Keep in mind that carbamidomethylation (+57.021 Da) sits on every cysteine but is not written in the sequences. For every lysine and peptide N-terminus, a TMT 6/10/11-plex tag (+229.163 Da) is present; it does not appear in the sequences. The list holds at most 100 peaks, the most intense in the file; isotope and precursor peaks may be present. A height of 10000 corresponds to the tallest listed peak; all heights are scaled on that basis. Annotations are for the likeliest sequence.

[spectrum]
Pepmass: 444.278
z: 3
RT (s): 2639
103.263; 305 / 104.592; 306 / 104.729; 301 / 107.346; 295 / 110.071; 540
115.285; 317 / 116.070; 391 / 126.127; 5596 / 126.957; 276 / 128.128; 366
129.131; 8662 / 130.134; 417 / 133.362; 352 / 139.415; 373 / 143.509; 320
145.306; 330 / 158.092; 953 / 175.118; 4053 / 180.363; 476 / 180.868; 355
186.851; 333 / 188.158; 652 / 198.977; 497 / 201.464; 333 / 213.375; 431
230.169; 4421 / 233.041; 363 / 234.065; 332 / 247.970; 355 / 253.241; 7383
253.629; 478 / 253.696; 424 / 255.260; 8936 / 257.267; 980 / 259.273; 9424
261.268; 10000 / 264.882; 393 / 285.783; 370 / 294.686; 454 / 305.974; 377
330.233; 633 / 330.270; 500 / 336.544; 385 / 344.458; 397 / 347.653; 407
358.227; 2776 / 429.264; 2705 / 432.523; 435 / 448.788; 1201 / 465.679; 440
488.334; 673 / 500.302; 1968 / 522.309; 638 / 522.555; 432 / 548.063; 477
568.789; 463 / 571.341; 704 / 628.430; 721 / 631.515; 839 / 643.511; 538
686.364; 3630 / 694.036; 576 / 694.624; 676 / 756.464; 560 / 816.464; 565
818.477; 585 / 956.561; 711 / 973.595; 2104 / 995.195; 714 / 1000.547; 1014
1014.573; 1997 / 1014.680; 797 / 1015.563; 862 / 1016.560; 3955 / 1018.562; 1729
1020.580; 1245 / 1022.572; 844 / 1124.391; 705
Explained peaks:
mz,ion
126.13,reporter
128.13,reporter
129.13,reporter
130.13,reporter
158.09,y1-NH3
175.12,y1
230.17,whole tag
330.23,a1
358.23,b1
429.26,b2
500.30,b3
522.31,b6(2+)
571.34,b4
628.43,y3-NH3
686.36,b5
956.56,y7-NH3
973.60,y7
Best hit: QAAADKIR
Estimated confidence: 99%
Modifications: only the fixed ones | Elemental formula: C52[13C]8H105N15[15N]2O16 | Calculated monoisotopic mass: 1329.8134 Da | Explained intensity: 36% | Protein match: High mobility group protein B1 (MGAL_10B077304, A0A8B6H1K1)

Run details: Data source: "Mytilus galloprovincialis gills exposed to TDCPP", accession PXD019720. Source species: Mytilus galloprovincialis. Sample details: run type: fraction series; material: gills; mixed conditions: control, solvent control (acetone) and TDCPP 10 µg/L at 7 and 28 days; extract: high pH reversed-phase peptide fraction; fraction: fraction 5. Proteins were proteolysed with trypsin. Run on LTQ Orbitrap Elite.